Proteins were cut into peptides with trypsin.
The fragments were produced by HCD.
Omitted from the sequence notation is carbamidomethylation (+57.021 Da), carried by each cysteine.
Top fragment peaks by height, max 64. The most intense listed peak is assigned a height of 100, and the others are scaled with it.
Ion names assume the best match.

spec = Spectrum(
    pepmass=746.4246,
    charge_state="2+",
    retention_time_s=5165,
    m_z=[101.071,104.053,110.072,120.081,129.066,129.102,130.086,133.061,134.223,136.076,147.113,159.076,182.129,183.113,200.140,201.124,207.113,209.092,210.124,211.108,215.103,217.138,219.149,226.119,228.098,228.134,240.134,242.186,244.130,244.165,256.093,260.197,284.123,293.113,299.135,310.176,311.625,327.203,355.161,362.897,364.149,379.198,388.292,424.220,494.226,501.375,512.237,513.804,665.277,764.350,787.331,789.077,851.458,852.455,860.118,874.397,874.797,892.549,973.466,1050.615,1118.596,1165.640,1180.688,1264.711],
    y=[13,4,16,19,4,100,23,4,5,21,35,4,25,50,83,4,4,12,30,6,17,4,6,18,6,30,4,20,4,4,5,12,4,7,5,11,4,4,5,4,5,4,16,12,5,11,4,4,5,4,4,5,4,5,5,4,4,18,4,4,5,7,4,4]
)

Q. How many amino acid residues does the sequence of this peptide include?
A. Length: 13 residues.

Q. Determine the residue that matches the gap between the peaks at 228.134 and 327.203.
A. A gap of 99.069 fits valine (V), residue mass 99.068.

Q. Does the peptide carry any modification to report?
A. No, none to report.

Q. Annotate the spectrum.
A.
147.113	y1 +K
260.197	y2 +L
388.292	y3 +K
501.375	y4 +I
892.549	y7 +YEV
1050.615	y9 +SA
1165.640	y10 +D
1264.711	y11 +V
228.134	b2 +QV
327.203	b3 +V
129.102	y1-H2O
130.086	y1-NH3
242.186	y2-H2O
210.124	b2-H2O
211.108	b2-NH3
310.176	b3-NH3
424.220	b4-H2O
512.237	b5-NH3
874.397	b8-H2O
973.466	b9-H2O
101.071	a1
200.140	a2
159.076	int. SA
215.103	int. VD
293.113	int. YE
364.149	int. AYE
136.076	immonium Y

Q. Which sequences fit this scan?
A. {"QVVDSAYEVIKLK": "99%"}

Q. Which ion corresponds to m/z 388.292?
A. The ion y3 gives the peak at m/z 388.292; it corresponds to the last 3 residues (KLK), charge 1+.

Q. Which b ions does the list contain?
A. b2 and b3.

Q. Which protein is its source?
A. L-lactate dehydrogenase A chain (Ldha, P06151), residues 233 to 245.

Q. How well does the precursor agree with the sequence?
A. The m/z calculates to 746.4245, so the error is +0.1 ppm.